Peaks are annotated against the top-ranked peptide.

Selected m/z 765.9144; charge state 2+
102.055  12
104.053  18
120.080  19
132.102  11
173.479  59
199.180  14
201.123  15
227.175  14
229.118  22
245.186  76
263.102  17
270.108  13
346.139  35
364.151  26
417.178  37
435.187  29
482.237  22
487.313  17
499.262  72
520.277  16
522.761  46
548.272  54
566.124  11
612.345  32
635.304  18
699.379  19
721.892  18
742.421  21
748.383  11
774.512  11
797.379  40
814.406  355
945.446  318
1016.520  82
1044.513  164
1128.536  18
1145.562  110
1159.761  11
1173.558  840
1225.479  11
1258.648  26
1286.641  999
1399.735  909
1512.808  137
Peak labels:
* 102.055 = imm(E)
* 104.053 = imm(M)
* 132.102 = y1+
* 201.123 = int(LS)
* 227.175 = y2-H2O+
* 229.118 = int(DL)
* 245.186 = y2+
* 482.237 = b4-NH3+
* 487.313 = y4+
* 499.262 = b4+
* 522.761 = b9++
* 612.345 = b5+
* 699.379 = b6+
* 797.379 = b7-NH3+
* 814.406 = b7+
* 945.446 = b8+
* 1016.520 = a9+
* 1044.513 = b9+
* 1145.562 = a10+
* 1173.558 = b10+
* 1258.648 = a11+
* 1286.641 = b11+
* 1399.735 = b12+
ID: RVQDLSDMVEILI, probability 99%
PTMs: none; Elemental formula: C66H115N17O22S; Calculated monoisotopic mass: 1529.8123 Da; Explained intensity: 88%; Backbone bonds with an ion: 9 of 12; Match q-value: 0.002; Protein match: Angiomotin-like protein 2 (AMOTL2, Q9Y2J4); Species: Homo sapiens; Measured neutral mass: 1529.814 Da; Stretches of unproven order: R1-D4

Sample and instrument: This one is from Homo sapiens. Experimental condition: run type: fraction series; strain: SK-N-MC expressing HLA-A*02:01; material: cells; health: Ewing sarcoma; treatment: untreated; extract: HLA class I peptides (bb7.2 immunoprecipitation); fraction: 10. No protease was added before measurement. The spectra were recorded on Orbitrap Fusion.